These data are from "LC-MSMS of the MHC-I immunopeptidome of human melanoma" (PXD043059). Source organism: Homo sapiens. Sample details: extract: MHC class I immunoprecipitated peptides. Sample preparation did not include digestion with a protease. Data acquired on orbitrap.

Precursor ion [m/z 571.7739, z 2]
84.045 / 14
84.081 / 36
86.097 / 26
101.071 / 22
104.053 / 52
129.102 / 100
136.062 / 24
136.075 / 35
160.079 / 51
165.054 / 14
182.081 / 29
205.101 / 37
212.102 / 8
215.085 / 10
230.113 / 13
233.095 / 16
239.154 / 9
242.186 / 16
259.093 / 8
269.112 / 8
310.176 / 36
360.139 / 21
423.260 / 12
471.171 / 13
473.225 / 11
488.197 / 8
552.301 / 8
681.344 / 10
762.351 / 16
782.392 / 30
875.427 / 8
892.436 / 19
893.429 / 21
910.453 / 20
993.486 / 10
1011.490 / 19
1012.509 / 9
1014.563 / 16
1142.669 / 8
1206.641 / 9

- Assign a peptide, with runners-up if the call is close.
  {"MTQTEELKY": "99%"}

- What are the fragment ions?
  [(104.053, "immonium M"), (205.101, "a2"), (310.176, "y2"), (84.081, "immonium K-NH3"), (136.075, "immonium Y"), (782.392, "y6"), (182.081, "y1"), (86.097, "immonium L/I"), (101.071, "immonium Q"), (893.429, "y7-NH3"), (360.139, "TEE internal"), (910.453, "y7"), (1011.490, "y8"), (892.436, "y7-H2O"), (242.186, "LK internal"), (233.095, "b2"), (84.045, "immonium E-H2O"), (230.113, "TQ internal"), (423.260, "y3"), (473.225, "TEEL internal"), (993.486, "y8-H2O"), (681.344, "y5"), (215.085, "b2-H2O"), (488.197, "QTEE internal"), (259.093, "EE internal"), (552.301, "y4"), (212.102, "TQ-H2O internal")]

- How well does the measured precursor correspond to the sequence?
  Since the calculated m/z is 571.7735, the error works out to +0.6 ppm.